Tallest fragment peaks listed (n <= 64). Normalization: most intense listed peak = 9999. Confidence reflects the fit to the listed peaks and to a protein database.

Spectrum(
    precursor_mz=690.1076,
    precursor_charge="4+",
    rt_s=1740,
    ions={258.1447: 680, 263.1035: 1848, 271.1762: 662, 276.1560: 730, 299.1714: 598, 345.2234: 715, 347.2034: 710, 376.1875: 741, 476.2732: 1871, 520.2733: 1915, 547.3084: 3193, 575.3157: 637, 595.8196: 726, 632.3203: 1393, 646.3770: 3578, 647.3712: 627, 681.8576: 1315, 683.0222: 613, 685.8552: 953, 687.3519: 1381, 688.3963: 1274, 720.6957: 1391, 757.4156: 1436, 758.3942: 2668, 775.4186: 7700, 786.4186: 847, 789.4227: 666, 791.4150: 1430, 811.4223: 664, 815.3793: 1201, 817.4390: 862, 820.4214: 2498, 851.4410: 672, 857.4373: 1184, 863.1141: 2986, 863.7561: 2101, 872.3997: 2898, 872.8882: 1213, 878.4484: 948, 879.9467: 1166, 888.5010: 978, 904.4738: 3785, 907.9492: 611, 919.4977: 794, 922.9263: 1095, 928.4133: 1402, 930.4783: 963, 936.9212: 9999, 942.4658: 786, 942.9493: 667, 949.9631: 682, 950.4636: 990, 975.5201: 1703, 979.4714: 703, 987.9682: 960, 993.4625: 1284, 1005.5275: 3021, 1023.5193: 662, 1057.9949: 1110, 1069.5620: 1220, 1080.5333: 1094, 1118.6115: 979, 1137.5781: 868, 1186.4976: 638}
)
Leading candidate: GLGASVLNWTHTGSSVSKGETLLDTAR
Certainty: almost certain, 99%
Other contenders: none
Modifications: none
Chemical formula: C118H193N35O41
Monoisotopic mass: 2756.4093 Da
Mass error: -2.9 ppm
Share of listed intensity explained: 24%
Bond coverage: 14 of 26
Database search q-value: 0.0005
From protein: Aspartate carbamoyltransferase catalytic subunit (pyrB, Q1D6L9)
Precursor neutral mass: 2756.401 Da
Order not shown by the fragments: G1-L2, G3-A4, T12-V16, S17-K18, G19-T21, L23-D24, T25-R27
Matched peaks: 258.1447 (int. ASV) | 271.1762 (a_4) | 299.1714 (b_4) | 347.2034 (y_3) | 575.3157 (y_5) | 595.8196 (y_11^2) | 685.8552 (parent-17^4) | 688.3963 (y_6) | 720.6957 (y_20^3) | 758.3942 (y_21^3) | 791.4150 (y_22^3) | 811.4223 (y_16^2) | 820.4214 (y_23^3) | 863.1141 (y_25^3) | 879.9467 (y_17^2) | 930.4783 (y_18^2) | 975.5201 (y_9) | 1023.5193 (y_19^2) | 1080.5333 (y_20^2)
Probably co-isolated: MKDQAIVC(cam)NIGHFDNEIEVASLEK/4 at m/z 690.84, with 276.1560 (y_2) | 476.2732 (y_4) | 547.3084 (y_5) | 646.3770 (y_6) | 687.3519 (b_6) | 775.4186 (y_7) | 786.4186 (b_7) | 888.5010 (y_8)

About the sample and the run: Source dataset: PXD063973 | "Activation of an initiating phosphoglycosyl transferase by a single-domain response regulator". Material from Myxococcus xanthus DK 1622 was analysed. Sample conditions: strain: DK1622 background; material: cells. Enzymatic digestion was performed using trypsin. Fragment spectra were generated by HCD and measured on Orbitrap Exploris 480.